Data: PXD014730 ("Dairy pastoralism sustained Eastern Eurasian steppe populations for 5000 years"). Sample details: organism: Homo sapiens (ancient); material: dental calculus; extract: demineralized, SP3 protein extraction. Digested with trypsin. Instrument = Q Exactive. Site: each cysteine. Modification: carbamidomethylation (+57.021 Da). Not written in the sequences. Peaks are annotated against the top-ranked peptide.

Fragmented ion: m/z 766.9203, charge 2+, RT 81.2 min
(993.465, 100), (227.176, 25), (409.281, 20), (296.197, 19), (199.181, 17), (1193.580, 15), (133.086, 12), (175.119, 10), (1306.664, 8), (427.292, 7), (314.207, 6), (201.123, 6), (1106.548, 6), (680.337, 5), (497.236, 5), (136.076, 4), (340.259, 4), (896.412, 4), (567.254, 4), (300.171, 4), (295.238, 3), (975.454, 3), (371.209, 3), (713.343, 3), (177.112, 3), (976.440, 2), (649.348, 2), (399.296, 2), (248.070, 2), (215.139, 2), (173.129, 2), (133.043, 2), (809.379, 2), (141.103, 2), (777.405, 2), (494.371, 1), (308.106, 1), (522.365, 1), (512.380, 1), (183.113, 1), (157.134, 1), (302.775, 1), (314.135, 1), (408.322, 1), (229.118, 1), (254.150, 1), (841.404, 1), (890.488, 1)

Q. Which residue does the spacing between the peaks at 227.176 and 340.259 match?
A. Gap: 113.083 | Match: leucine or isoleucine (L/I) | Residue mass: 113.084

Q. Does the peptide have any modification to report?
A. Nope.

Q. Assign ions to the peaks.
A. 136.076 immonium Y, 173.129 LS-CO internal, 175.119 y1, 183.113 LS-H2O internal, 199.181 a2, 201.123 LS internal, 227.176 b2, 296.197 LLS-H2O internal, 314.135 PSE internal, 314.207 LLS internal, 340.259 b3, 399.296 a4, 409.281 b4-H2O, 427.292 b4, 497.236 y9(2+), 522.365 b5-H2O, 567.254 y5, 680.337 y6, 809.379 y7, 896.412 y8, 975.454 y9-H2O, 976.440 y9-NH3, 993.465 y9, 1106.548 y10, 1193.580 y11, 1306.664 y12

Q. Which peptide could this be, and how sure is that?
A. LLLSIPSELGYGDR [almost certain, 99%]

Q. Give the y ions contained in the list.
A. y1, y5, y6, y7, y8, y9, y10, y11 and y12.